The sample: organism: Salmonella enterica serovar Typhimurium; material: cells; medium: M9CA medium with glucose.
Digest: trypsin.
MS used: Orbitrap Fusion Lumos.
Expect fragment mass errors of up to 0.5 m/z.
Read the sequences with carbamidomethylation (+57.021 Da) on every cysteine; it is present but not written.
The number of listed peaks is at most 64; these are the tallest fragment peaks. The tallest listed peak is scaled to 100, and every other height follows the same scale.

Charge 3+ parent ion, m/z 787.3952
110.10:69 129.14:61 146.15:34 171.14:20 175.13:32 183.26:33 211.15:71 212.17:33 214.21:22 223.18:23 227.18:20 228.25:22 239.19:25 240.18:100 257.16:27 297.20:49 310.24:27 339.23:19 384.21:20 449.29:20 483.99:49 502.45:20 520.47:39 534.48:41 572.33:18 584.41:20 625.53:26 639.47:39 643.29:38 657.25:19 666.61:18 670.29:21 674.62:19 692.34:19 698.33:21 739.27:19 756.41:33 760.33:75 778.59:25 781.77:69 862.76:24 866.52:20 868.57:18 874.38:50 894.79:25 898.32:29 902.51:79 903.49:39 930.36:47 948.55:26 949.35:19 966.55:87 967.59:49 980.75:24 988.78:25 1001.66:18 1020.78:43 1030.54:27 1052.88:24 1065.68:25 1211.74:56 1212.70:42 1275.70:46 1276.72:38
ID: QQGSTADM[Oxidation]IHPIVPLIAYM[Oxidation]SR
Confidence in the match: 50%
Close rivals: QQGSTADM[Oxidation]LHPIVPLIAYM[Oxidation]SR (confidence 50%)
I/L variants: identical fragment masses.
Neutral mass: 2359.164 Da
Explained peaks, assuming the first:
966.55,y8
110.10,Imm-H
781.77,parent-H2O^3
483.99,y8^2
967.59,y8+i
930.36,y16^2 or b9-H2O
1275.70,y11
534.48,b10-H2O^2
639.47,b12-H2O^2
1276.72,y11+i
643.29,y5
756.41,y6
175.13,y1
257.16,b2
948.55,b9 or y8-H2O
894.79,y15^2 or b17^2
239.19,b2-H2O
1065.68,y9
980.75,y17^2
1052.88,y19^2
670.29,b7-H2O
384.21,b4-NH3
502.45,b5
572.33,y4